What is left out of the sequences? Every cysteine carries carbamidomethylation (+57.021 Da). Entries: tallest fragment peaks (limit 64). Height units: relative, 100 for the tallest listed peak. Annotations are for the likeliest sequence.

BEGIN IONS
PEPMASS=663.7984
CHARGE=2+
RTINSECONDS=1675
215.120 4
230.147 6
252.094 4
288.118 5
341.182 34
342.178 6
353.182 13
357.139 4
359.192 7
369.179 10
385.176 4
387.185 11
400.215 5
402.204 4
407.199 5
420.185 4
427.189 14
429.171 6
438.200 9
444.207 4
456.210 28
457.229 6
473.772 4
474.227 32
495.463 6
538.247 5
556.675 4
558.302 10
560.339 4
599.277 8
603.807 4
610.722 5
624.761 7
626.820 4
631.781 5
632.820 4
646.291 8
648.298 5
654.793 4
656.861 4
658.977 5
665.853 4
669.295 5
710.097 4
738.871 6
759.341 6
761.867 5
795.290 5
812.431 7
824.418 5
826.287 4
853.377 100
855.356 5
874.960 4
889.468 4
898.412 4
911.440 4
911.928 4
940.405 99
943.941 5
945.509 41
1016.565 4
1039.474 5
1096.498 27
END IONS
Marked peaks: 288.118 b3, 341.182 internal-GVSP, 359.192 a4, 369.179 b4-H2O, 387.185 b4, 407.199 y3, 427.189 y7^2+, 456.210 b5-H2O, 474.227 b5, 599.277 y11^2+, 654.793 precursor-H2O^2+, 669.295 y5, 853.377 y7, 940.405 y8, 1039.474 y9, 1096.498 y10
Best match: ETGVSPSFDEMK
Certainty: almost certain
Alternative assignments: none in contention
Formula: C56H87N13O22S; Precursor error: +1.0 ppm; Share of listed intensity explained: 58%; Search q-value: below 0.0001; Protein match: LexA repressor (lexA, Q9A724); Taxon: Caulobacter vibrioides; Residues whose order the peaks leave open: P6-S7, F8-D9, E10-K12

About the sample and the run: The biological material was derived from Caulobacter vibrioides NA1000. Experimental condition: strain: NA1000; medium: PYE. Digestion: trypsin. Instrument = timsTOF Pro.